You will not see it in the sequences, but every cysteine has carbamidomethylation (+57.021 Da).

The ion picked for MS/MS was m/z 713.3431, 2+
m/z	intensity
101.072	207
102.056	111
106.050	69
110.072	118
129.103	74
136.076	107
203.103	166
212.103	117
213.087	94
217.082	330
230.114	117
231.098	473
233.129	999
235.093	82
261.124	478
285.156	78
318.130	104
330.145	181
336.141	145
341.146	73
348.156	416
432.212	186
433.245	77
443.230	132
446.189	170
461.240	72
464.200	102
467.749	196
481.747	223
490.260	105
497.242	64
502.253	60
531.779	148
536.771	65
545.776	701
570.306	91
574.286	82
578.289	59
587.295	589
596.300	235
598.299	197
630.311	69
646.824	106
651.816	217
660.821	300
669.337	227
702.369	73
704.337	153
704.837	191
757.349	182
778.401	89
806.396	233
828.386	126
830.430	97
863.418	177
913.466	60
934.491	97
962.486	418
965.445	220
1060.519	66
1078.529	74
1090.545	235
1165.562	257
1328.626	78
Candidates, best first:
- PYSIHAHGVQTES (99%)
Mods: none
Cleavages seen: 12 of 12
Protein match: Ceruloplasmin (CP, P00450)
Protein's organism: Homo sapiens
Fragment annotation:
mz,ion
101.072,imm Q
102.056,imm E
106.050,y(1)
110.072,imm H
136.076,imm Y
203.103,internal TE-CO
212.103,internal QT-H2O
213.087,internal TE-H2O
217.082,y(2)-H2O
230.114,internal QT
231.098,internal TE
233.129,a(2)
235.093,y(2)
261.124,b(2)
285.156,internal GVQ
318.130,y(3)-H2O
330.145,b(3)-H2O
336.141,y(3)
348.156,b(3)
432.212,b(8)++
433.245,a(4)
443.230,b(4)-H2O
446.189,y(4)-H2O
461.240,b(4)
464.200,y(4)
481.747,b(9)++
536.771,b(10)-H2O++
545.776,b(10)++
570.306,a(5)
587.295,b(11)-H2O++
596.300,b(11)++
598.299,b(5)
651.816,b(12)-H2O++
660.821,b(12)++
669.337,b(6)
704.337,prec-H2O++
704.837,prec-H2O++ isotope
757.349,y(7)
778.401,a(7)
806.396,b(7)
828.386,y(8)
863.418,b(8)
934.491,a(9)
962.486,b(9)
965.445,y(9)
1060.519,y(10)-H2O
1078.529,y(10)
1090.545,b(10)
1165.562,y(11)
1328.626,y(12)

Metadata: This sample is of Homo sapiens origin. Experimental condition: material: blood plasma. Dissociation method: HCD.